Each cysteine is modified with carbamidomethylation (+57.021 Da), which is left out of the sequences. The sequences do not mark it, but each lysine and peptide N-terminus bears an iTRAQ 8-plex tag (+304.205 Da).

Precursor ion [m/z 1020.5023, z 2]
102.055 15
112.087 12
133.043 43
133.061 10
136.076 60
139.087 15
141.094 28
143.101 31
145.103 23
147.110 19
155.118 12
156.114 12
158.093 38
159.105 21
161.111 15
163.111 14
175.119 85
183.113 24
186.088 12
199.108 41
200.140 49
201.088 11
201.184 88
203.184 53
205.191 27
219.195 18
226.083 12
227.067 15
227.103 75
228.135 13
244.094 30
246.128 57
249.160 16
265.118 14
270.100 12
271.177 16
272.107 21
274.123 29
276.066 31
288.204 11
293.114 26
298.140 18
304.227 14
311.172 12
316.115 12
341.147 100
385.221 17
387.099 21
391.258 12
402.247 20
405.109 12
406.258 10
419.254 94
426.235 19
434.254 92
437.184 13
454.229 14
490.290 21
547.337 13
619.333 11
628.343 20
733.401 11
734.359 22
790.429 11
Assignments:
int(PEN)	341.15
b1	419.25
y1	175.12
Imm-Y	136.08
Imm-C(cam)	133.04
y1-NH3	158.09
b4	734.36
int(EDC-H2O)	387.10
b2	490.29
y5	628.34
y3	402.25
y3-NH3	385.22
y2-NH3	271.18
Imm-E	102.06
int(LPEN)	454.23
int(CLY)	437.18
int(AED)	316.12
int(EDC)	405.11
a1	391.26
Imm-R-NH3	112.09
b3	619.33
y2	288.20
Matches:
  NAEDCLYELPENIR: 0.99
Modified residues: only the fixed ones
Molecular formula: C80[13C]7H138N23[15N]O30S
Error: -1.8 ppm
Share of listed intensity explained: 38%
Observed mass: 2038.990 Da
Stretches of unproven order: C5-L9, P10-E11

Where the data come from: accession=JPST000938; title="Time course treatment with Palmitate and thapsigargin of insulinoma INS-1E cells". The origin of the sample is Rattus rattus. Experimental condition: material: INS-1E insulinoma cells; strain: INS-1E. Proteins were subjected to digestion with trypsin. Tandem mass spectra were obtained on LTQ Orbitrap Velos by means of HCD fragmentation.